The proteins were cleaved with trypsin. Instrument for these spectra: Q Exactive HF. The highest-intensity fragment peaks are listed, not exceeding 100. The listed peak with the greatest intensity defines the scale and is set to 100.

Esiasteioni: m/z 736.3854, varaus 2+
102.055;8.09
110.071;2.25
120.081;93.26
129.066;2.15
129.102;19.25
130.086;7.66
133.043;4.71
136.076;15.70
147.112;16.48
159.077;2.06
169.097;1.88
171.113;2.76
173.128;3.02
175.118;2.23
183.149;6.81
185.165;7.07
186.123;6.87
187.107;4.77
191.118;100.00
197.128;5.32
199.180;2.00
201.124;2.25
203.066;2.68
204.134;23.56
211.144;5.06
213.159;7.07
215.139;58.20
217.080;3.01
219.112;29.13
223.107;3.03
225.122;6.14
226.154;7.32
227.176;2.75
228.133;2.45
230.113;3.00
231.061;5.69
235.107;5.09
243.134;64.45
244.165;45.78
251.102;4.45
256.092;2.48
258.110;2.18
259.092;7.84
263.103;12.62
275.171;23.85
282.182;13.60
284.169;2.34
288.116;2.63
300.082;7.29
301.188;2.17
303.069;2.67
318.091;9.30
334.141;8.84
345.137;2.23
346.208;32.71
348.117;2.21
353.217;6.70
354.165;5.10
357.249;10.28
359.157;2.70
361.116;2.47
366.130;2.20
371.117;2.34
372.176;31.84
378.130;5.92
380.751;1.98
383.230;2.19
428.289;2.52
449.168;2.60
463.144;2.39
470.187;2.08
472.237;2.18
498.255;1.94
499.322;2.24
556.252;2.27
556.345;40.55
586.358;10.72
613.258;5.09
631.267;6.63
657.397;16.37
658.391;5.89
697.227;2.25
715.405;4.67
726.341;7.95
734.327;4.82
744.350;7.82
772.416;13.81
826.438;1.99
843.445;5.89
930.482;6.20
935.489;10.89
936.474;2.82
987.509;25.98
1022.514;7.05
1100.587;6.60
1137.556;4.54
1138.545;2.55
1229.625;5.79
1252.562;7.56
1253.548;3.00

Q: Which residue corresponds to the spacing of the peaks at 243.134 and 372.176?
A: The difference is 129.042, which corresponds to glutamate (E), residue mass 129.043.

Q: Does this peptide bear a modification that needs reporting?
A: No modifications to list.

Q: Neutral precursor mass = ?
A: In daltons, 1470.756, from (m/z − 1.00728) × 2.

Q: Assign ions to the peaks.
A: y1+ +K (147.11) | y2+ +P (244.17) | y3+ +L (357.25) | y4+ +A (428.29) | y5+ +A (499.32) | y6+ +S (586.36) | y7+ +E (715.41) | y8+ +Q (843.45) | y9+ +S (930.48) | y10+ +G (987.51) | y11+ +L (1100.59) | y12+ +E (1229.63) | b2+ +LE (243.13) | b3+ +E (372.18) | y1-H2O+ (129.10) | y1-NH3+ (130.09) | y2-H2O+ (226.15) | y8-NH3+ (826.44) | b2-H2O+ (225.12) | b3-H2O+ (354.17) | a2+ (215.14) | internal SAA (230.11) | internal ALP (282.18) | internal ESA (288.12) | internal SQE (345.14) | internal AALP (353.22) | internal ESAA (359.16) | imm E (102.06)

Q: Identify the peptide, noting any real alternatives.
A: LEELGSQESAALPK 99%

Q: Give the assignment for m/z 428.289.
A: The identity of the m/z 428.289 peak is y4+: the last 4 residues (ALPK), charge 1+.

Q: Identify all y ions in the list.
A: y1, y2, y3, y4, y5, y6, y7, y8, y9, y10, y11 and y12.

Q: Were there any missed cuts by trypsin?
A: Zero missed sites.